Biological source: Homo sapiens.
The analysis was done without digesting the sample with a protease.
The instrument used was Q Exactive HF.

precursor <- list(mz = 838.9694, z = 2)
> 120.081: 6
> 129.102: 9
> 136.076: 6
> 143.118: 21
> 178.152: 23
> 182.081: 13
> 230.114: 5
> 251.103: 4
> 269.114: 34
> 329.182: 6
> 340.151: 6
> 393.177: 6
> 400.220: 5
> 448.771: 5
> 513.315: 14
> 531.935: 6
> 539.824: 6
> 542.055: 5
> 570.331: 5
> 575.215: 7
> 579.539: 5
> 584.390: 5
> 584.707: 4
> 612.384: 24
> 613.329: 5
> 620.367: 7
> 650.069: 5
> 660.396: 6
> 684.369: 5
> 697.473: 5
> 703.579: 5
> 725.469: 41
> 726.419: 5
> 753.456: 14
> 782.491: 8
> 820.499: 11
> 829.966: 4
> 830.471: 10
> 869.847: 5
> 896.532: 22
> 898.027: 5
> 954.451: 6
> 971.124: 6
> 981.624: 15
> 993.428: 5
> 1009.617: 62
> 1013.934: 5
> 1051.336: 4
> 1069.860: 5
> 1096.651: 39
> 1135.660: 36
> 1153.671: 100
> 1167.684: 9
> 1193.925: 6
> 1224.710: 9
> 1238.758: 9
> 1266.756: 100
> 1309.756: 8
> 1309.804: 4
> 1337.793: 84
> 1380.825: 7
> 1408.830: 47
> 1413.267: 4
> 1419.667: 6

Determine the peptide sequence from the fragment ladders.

The precursor ion (m/z 838.9694, charge 2+) has a neutral mass of 1675.924 Da.

y series (read from the C-terminus; start 19.018, water plus a proton):
y1 182.081: +163.063 = Y
y2 269.114: +87.033 = S
y3 340.151: +71.037 = A
MH+ - last y ion: 1336.78 = a gap, left open

Here is the b series, read from the N-terminus and starting from a proton (1.007):
b(n) 513.315: +512.308 = a gap, left open
b(n) 612.384: +99.069 = V
b(n) 725.469: +113.085 = L/I
b(n) 782.491: +57.022 = G
b(n) 896.532: +114.041 = perhaps N, or G + G
b(n) 1009.617: +113.085 = L/I
b(n) 1096.651: +87.034 = S
b(n) 1153.671: +57.020 = G
b(n) 1266.756: +113.085 = L/I
b(n) 1337.793: +71.037 = A
b(n) 1408.830: +71.037 = A
Remainder from the last b ion to MH+ minus water: 250.09 = a gap, perhaps C + F, or S + Y

Together the steps give {512.308}VLG{114.041}LSGLAASY, with each open stretch written as its mass. Any L could be I.

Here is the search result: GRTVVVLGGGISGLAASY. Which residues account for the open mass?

GRTVV weighs 512.307, for the gap of 512.308.
GG weighs 114.043, for the gap of 114.041.
The whole peptide comes to 1675.926 Da, against 1675.924 measured.

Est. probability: 0.99
Peak assignments: {"182.081": "y1", "269.114": "y2", "340.151": "y3", "513.315": "b5", "612.384": "b6", "725.469": "b7", "782.491": "b8", "896.532": "b10", "448.771": "b10 2+", "1009.617": "b11", "1096.651": "b12", "1153.671": "b13", "1266.756": "b14", "1337.793": "b15", "1408.830": "b16", "251.103": "y2-H2O", "393.177": "y4-H2O", "539.824": "b12-H2O 2+", "1135.660": "b13-H2O", "660.396": "b15-H2O 2+", "584.390": "a6", "697.473": "a7", "981.624": "a11", "1238.758": "a14", "1309.804": "a15", "829.966": "p-H2O 2+", "230.114": "int. AAS", "329.182": "int. SGLA", "136.076": "imm Y"}